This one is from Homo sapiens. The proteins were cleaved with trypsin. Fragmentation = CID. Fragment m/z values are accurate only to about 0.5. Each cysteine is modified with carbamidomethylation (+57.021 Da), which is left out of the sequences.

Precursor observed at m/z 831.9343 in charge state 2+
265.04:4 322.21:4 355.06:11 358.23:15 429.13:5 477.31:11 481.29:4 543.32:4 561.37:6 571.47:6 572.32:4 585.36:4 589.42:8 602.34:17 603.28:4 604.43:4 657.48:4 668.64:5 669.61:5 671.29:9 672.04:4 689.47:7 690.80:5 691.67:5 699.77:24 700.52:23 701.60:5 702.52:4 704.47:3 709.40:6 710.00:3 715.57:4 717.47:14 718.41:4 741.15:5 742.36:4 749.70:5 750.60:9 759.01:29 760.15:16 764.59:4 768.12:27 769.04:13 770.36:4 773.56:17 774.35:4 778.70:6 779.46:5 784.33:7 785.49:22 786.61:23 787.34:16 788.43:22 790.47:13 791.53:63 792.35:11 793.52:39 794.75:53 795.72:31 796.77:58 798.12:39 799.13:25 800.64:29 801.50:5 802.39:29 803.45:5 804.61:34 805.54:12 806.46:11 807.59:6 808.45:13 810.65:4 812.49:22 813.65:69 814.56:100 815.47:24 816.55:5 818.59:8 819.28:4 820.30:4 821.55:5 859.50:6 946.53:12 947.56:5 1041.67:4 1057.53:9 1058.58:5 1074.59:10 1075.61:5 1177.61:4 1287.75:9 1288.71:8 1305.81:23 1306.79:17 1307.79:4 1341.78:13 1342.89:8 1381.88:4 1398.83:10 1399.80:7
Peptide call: [+27.9949]-VHGPGIQSGTTNKPNK (0.85)
Elemental formula: C70H115N23O24
Bond coverage: 8 of 15
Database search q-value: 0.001
Organism: Homo sapiens
Annotation: 322.21 [b3], 358.23 [y3], 561.37 [a6], 571.47 [b6-H2O], 589.42 [b6], 689.47 [a7], 700.52 [b7-NH3], 717.47 [b7], 718.41 [b7 isotope], 785.49 [y7-NH3], 786.61 [b8-H2O], 787.34 [b8-NH3], 802.39 [y7], 803.45 [y7 isotope], 804.61 [b8], 805.54 [b8 isotope], 859.50 [y8], 946.53 [y9], 947.56 [y9 isotope], 1074.59 [y10], 1075.61 [y10 isotope], 1177.61 [b12], 1287.75 [b13-H2O], 1305.81 [b13], 1306.79 [b13 isotope], 1341.78 [y13], 1342.89 [y13 isotope], 1381.88 [y14-NH3], 1398.83 [y14], 1399.80 [y14 isotope]